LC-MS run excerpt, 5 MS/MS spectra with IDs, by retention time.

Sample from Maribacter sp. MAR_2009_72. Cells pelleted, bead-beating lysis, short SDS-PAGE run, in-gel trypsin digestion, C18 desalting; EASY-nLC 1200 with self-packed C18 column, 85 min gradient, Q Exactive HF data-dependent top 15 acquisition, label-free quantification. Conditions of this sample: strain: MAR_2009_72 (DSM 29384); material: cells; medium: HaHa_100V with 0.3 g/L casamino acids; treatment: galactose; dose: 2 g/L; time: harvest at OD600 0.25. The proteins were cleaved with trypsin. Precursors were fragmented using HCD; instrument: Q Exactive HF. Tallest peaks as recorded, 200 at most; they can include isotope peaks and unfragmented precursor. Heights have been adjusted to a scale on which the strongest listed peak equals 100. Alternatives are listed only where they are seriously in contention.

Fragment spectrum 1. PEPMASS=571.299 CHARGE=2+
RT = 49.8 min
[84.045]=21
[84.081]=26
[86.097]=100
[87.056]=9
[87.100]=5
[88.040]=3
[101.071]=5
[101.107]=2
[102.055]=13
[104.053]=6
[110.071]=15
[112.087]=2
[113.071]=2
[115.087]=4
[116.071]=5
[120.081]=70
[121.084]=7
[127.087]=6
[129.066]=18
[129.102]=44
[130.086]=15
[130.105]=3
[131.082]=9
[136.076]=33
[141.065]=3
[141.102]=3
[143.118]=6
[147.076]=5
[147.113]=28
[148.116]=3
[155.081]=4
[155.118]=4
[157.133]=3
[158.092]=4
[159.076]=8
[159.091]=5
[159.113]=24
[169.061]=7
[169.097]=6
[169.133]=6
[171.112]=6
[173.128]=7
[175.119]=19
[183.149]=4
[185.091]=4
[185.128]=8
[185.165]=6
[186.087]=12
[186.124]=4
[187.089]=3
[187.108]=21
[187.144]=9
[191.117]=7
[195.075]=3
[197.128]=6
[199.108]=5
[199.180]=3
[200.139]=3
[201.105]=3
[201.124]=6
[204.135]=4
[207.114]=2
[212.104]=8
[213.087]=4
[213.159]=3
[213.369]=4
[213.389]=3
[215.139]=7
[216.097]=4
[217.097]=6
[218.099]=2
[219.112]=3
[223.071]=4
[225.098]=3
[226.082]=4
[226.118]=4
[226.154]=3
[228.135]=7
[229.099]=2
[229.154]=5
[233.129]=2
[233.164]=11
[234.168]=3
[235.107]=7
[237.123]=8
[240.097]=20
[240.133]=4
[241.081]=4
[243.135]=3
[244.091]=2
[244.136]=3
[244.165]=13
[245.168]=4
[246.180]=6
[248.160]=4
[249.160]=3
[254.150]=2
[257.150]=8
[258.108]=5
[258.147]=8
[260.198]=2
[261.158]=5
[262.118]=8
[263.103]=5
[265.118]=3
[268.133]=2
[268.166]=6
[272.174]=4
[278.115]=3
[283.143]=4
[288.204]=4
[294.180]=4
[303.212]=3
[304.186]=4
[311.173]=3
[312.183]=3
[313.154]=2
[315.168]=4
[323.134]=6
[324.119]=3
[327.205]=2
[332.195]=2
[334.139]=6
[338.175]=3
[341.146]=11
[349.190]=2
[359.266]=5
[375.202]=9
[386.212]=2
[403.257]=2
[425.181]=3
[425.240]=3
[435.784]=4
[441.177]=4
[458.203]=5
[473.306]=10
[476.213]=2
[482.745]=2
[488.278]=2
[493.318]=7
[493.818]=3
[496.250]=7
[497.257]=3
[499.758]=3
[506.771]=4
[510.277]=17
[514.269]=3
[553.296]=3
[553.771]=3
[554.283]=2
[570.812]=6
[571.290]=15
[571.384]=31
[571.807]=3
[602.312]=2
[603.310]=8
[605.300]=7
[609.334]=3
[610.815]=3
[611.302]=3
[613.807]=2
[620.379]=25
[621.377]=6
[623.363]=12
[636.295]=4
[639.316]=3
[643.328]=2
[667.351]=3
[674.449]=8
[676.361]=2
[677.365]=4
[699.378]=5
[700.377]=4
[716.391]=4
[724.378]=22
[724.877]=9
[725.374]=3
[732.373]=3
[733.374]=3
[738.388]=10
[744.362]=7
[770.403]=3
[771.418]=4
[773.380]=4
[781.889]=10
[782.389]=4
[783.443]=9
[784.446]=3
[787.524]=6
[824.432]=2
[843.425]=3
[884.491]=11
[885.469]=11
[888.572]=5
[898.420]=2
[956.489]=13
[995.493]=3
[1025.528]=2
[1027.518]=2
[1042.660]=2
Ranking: {"EQTYFNLVK": 0.99}
Elemental formula: C53H80N12O16
Residues whose order the peaks leave open: none
Labelled peaks:
86.10: imm. L/I
120.08: imm. F
129.10: y1-H2O
136.08: imm. Y
147.11: y1
84.08: imm. K-NH3
620.38: y5
84.05: imm. E-H2O
240.10: b2-H2O
130.09: y1-NH3
102.06: a1
884.49: y7
341.15: b3-H2O
473.31: y4
87.06: imm. N
375.20: int FNL
783.44: y6
121.08: imm. F+i
246.18: y2
621.38: y5+i
101.07: imm. Q
258.11: b2
87.10: imm. L/I+i
229.15: y2-NH3
359.27: y3
241.08: b2-NH3
506.77: y8²⁺
784.45: y6+i
425.18: int YFN
148.12: y1+i
995.49: b8
130.11: y1-H2O+i
101.11: imm. K
327.21: int NLV

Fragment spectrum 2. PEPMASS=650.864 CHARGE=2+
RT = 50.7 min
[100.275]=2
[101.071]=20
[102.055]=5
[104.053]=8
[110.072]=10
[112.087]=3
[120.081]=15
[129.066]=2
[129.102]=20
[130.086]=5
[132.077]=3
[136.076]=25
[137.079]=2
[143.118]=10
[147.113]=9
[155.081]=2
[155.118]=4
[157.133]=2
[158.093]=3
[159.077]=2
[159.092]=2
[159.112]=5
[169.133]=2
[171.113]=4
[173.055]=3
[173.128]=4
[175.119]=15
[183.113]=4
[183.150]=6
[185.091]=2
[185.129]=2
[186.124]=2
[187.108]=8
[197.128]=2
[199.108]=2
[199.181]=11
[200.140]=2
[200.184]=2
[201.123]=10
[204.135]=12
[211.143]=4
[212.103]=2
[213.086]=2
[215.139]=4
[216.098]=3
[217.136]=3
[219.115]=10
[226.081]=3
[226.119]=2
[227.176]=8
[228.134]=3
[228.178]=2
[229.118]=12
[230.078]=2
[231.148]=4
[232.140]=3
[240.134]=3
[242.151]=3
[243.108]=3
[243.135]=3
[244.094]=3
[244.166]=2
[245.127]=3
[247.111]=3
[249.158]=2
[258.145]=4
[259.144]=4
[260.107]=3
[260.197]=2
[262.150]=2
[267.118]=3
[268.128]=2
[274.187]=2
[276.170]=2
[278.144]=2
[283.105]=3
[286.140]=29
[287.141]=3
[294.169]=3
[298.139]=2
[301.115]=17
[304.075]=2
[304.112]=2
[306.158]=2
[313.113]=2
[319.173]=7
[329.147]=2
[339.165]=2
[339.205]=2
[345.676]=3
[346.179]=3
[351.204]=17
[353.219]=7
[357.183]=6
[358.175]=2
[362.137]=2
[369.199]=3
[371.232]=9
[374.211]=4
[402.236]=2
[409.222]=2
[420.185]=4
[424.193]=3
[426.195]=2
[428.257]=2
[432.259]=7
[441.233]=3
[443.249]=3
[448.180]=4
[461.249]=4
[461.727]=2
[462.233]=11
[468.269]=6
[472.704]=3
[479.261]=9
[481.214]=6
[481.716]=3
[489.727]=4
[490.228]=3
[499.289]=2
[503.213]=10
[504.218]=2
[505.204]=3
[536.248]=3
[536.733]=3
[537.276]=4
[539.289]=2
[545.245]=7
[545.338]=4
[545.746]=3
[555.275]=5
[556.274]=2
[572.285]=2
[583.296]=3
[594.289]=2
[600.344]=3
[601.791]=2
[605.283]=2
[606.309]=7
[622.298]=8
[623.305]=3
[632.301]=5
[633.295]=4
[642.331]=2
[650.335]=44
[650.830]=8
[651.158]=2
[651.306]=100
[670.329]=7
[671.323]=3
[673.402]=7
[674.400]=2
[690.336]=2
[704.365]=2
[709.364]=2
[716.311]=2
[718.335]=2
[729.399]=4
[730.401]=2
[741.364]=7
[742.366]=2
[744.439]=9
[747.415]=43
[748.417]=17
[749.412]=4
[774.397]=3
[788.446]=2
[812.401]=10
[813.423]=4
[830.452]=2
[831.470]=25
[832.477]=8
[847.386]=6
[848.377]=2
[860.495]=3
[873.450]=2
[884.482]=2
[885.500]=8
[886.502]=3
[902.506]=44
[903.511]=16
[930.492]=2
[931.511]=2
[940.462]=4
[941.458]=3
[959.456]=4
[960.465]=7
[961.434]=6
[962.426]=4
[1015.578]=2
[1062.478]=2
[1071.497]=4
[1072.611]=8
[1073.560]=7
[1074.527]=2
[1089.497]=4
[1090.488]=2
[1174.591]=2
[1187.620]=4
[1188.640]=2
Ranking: {"IDGIASAQILGSR": 0.99}
Elemental formula: C55H97N17O19
Residues whose order the peaks leave open: I1-D2
Labelled peaks:
902.51: y9
286.14: b3
831.47: y8
101.07: imm. Q
903.51: y9+i
175.12: y1
229.12: b2
201.12: a2
371.23: int ILGS
744.44: y7
832.48: y8+i
1072.61: y11
673.40: y6
432.26: y4
319.17: y3
545.34: y5
258.15: a3
287.14: b3+i
112.09: imm. R-NH3
245.13: y2-NH3
242.15: int GIA
158.09: y1-NH3
262.15: y2
674.40: y6+i
268.13: b3-H2O
539.29: b6-H2O
358.18: int ASAQ
499.29: y10-H2O²⁺

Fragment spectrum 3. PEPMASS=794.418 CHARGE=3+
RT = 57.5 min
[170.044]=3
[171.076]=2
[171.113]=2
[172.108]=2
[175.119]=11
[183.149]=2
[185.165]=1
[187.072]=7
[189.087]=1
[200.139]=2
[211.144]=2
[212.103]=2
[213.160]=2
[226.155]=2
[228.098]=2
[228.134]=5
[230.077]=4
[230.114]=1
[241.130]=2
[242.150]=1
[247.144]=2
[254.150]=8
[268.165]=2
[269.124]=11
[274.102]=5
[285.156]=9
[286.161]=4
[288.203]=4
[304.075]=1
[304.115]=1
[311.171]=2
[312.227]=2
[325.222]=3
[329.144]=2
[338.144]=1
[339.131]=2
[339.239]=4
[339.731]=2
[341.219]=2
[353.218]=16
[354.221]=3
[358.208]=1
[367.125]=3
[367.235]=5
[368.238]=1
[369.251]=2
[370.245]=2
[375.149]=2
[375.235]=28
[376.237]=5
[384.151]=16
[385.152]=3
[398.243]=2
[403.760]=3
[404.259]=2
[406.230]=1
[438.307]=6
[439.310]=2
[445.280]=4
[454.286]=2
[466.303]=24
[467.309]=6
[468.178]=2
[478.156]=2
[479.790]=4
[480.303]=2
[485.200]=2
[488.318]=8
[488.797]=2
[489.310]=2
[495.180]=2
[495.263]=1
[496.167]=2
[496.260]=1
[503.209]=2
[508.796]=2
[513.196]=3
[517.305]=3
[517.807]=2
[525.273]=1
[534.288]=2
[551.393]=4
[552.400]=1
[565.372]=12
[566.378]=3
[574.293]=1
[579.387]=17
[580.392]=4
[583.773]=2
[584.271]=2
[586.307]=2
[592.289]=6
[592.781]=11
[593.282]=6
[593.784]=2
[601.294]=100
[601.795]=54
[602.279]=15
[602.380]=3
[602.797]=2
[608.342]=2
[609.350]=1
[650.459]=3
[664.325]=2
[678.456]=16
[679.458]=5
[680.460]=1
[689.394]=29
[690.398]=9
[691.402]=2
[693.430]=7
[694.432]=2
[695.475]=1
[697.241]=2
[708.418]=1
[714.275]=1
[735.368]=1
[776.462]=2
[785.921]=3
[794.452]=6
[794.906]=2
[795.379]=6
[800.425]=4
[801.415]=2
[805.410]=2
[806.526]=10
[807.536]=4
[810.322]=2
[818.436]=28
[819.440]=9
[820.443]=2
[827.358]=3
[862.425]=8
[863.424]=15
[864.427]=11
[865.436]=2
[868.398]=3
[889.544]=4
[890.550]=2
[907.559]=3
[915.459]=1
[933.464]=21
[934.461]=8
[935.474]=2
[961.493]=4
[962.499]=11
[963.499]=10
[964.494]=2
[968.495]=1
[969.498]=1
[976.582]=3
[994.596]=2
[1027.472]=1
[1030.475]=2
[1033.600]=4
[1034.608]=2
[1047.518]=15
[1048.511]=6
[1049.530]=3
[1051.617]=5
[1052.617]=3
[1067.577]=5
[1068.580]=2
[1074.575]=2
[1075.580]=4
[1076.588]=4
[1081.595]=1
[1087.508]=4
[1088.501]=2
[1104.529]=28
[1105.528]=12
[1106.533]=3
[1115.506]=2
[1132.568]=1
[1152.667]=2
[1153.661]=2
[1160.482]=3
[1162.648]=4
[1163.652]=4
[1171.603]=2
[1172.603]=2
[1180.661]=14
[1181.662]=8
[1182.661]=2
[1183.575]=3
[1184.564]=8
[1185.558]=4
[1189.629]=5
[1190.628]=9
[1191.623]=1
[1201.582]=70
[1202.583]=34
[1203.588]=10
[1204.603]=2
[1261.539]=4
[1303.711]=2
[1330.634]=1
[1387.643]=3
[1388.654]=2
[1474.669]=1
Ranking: {"LPGVVIVQTSGEPGNDESNISIR": 0.98}
Elemental formula: C101H169N29O37
Residues whose order the peaks leave open: L1-P2, Q8-T9, G14-N15, S18-N19
Labelled peaks:
601.29: y11²⁺
1201.58: y11
601.80: y11²⁺+i
1202.58: y11+i
689.39: y6
1104.53: y10
818.44: y7
375.24: y3
466.30: b5
933.46: y8
579.39: b6
384.15: int PGND
678.46: b7
353.22: int PGVV
1180.66: b12
565.37: int PGVVIV
1105.53: y10+i
592.78: y11-NH3²⁺
269.12: int PGN
175.12: y1
1203.59: y11+2i
819.44: y7+i
690.40: y6+i
254.15: int PGV
934.46: y8+i
1181.66: b12+i
1184.56: y11-NH3
488.32: y4
187.07: int GE
592.29: y11-H2O²⁺
438.31: a5
467.31: b5+i
593.28: y11-NH3²⁺+i
228.13: int VQ
367.24: b4
1051.62: b11
274.10: int SGE
376.24: y3+i
679.46: b7+i
1163.65: b12-H2O+i
288.20: y2
230.08: int ND
551.39: a6
580.39: b6+i
1033.60: b11-H2O
800.43: y7-H2O
889.54: b9-H2O
1162.65: b12-H2O
1087.51: y10-NH3
1185.56: y11-NH3+i
339.24: a4
513.20: int PGNDE
354.22: int PGVV+i
566.38: int PGVVIV+i
1106.53: y10+2i
1387.64: y13
650.46: a7
976.58: b10-H2O
1052.62: b11+i
907.56: b9
385.15: int PGND+i
1183.58: y11-H2O
200.14: int VQ-CO
375.15: int TSGE
1388.65: y13+i
1152.67: a12
268.17: b3
1034.61: b11-H2O+i
341.22: int IVQ
1182.66: b12+2i
213.16: int VI
890.55: b9-H2O+i
801.42: y7-NH3
1030.48: y9-NH3
820.44: y7+2i
593.78: y11-NH3²⁺+2i
691.40: y6+2i
312.23: int VVI
1153.66: a12+i
211.14: b2
212.10: int QT-H2O
994.60: b10
183.15: a2
171.08: int TS-H2O
369.25: int GVVI
439.31: a5+i
1330.63: y12
189.09: int TS
1474.67: y14
368.24: b4+i
915.46: y8-H2O
680.46: b7+2i
358.21: y3-NH3
185.17: int VI-CO
552.40: a6+i
230.11: int QT
Probable second peptide in the scan: GLNINLVGAAEQATSK [z=2] - b2 171.11, b3 285.16, b4 398.24, y4 406.23, y5 534.29, y8 805.41, y9 862.43, y10 961.49, y11 1074.58

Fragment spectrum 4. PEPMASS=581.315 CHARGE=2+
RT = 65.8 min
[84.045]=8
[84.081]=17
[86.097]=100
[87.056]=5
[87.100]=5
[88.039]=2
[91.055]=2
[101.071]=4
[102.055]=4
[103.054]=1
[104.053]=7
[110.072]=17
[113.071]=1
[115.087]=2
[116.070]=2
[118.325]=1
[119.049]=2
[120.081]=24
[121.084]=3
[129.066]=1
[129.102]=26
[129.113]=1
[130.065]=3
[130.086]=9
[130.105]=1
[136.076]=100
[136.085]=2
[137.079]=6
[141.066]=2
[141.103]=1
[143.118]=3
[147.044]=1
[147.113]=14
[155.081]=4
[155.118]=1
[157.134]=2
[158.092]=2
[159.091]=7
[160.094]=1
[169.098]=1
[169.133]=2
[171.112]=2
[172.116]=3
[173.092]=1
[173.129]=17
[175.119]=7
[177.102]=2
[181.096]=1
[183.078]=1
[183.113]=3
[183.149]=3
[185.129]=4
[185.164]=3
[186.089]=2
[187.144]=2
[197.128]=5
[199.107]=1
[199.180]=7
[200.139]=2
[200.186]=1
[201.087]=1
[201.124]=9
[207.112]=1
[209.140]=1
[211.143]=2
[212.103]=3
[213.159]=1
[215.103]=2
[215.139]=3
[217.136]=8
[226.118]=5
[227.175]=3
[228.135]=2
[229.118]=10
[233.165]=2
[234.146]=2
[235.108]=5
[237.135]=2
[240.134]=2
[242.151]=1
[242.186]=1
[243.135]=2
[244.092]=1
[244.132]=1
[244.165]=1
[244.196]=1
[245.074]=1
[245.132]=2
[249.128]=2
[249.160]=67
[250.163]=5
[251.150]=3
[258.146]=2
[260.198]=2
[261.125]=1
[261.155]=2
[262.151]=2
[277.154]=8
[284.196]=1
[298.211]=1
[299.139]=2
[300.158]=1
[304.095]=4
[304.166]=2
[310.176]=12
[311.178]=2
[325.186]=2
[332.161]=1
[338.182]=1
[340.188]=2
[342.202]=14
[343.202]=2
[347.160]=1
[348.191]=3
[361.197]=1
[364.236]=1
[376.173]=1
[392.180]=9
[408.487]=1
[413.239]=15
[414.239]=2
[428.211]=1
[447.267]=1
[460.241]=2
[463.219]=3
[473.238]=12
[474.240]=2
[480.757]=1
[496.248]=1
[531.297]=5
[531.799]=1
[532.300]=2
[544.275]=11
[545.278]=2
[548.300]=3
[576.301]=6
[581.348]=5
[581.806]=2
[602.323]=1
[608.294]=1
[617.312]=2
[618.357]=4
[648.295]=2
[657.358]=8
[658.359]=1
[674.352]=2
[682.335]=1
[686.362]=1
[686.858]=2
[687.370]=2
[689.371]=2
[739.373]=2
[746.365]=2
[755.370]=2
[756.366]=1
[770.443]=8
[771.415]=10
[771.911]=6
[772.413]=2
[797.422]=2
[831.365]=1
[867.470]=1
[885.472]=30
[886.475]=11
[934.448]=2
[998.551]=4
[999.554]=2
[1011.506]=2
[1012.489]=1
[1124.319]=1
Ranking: {"YIDLLAYYK": 0.99}
Elemental formula: C58H84N10O15
Residues whose order the peaks leave open: none
Labelled peaks:
86.10: imm. L/I
136.08: imm. Y
249.16: a2
885.47: y7
129.10: y1-H2O
84.08: imm. K-NH3
413.24: int DLLA
147.11: y1
342.20: int IDL
473.24: y3
310.18: y2
544.28: y4
886.48: y7+i
229.12: int ID
201.12: int ID-CO
392.18: b3
130.09: y1-NH3
770.44: y6
657.36: y5
277.15: b2
199.18: int LL-CO
137.08: imm. Y+i
250.16: a2+i
235.11: int AY
87.10: imm. L/I+i
998.55: y8
185.13: int LA
227.18: int LL
348.19: int LAY
157.13: int LA-CO
474.24: y3+i
88.04: imm. D
414.24: int DLLA+i
545.28: y4+i
999.55: y8+i
311.18: y2+i
298.21: int LLA
658.36: y5+i
200.19: int LL-CO+i
207.11: int AY-CO

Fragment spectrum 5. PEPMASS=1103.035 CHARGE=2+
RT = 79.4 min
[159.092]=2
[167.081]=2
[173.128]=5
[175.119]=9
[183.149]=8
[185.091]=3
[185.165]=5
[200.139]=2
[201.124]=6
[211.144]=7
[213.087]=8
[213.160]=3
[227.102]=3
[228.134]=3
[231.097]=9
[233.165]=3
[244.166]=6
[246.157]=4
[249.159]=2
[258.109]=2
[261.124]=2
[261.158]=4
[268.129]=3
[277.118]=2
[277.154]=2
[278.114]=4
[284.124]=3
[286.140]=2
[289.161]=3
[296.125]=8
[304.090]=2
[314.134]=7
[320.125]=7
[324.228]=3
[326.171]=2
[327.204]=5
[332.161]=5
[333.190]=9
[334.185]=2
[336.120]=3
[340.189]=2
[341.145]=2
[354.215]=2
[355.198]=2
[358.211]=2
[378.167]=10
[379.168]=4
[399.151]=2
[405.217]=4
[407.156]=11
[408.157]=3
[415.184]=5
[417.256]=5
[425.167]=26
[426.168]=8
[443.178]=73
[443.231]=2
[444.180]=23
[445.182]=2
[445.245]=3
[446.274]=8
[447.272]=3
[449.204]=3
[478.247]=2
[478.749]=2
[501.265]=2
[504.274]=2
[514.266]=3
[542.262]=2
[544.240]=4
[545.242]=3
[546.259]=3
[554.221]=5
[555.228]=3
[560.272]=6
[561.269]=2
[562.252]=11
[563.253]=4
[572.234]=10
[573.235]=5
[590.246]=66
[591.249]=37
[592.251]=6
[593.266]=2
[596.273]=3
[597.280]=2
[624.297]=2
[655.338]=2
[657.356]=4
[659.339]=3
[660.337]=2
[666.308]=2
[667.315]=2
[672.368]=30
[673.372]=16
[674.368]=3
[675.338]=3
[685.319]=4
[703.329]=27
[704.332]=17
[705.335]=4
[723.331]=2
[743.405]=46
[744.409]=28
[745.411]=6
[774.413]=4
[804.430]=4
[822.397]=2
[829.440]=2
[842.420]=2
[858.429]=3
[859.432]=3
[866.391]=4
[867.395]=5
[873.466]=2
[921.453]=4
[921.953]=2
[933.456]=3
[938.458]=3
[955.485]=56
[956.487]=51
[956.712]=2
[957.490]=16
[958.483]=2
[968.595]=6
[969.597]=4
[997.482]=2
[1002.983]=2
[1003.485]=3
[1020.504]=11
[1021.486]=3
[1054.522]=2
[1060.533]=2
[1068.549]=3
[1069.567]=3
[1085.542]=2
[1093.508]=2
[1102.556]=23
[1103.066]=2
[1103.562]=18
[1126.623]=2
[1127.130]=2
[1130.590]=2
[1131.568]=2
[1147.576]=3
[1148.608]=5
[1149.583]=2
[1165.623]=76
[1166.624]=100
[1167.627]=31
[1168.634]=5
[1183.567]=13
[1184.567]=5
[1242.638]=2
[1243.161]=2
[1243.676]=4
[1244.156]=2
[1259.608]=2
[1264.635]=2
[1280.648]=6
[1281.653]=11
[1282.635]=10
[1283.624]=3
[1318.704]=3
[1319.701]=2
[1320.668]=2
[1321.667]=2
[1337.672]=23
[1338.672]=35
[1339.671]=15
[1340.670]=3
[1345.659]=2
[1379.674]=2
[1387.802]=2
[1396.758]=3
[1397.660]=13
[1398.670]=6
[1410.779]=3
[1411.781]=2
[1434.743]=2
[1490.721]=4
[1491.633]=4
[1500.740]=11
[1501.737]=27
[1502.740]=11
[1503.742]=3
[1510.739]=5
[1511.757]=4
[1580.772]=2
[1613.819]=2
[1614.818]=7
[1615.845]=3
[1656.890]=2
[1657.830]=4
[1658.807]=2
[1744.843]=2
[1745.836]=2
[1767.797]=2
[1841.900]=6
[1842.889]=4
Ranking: {"SIYPSFIDVYSEFGVEQPK": 0.90}
Elemental formula: C104H149N21O32
Residues whose order the peaks leave open: S1-I2, G14-V15, E16-Q17, P18-K19
Labelled peaks:
1183.57: y10
1397.66: y12
1020.50: y9
1282.64: y11
201.12: b2
1841.90: y16
244.17: y2
1398.67: y12+i
1510.74: y13
173.13: a2
1184.57: y10+i
1842.89: y16+i
1657.83: y14
804.43: y7
921.45: y16²⁺
657.36: y6
1003.49: y9-NH3
933.46: y8
921.95: y16²⁺+i
1744.84: y15
355.20: y3-NH3
501.27: y4
1745.84: y15+i
443.23: b4-H2O
354.22: y3-H2O
1264.64: y11-H2O
1002.98: y17²⁺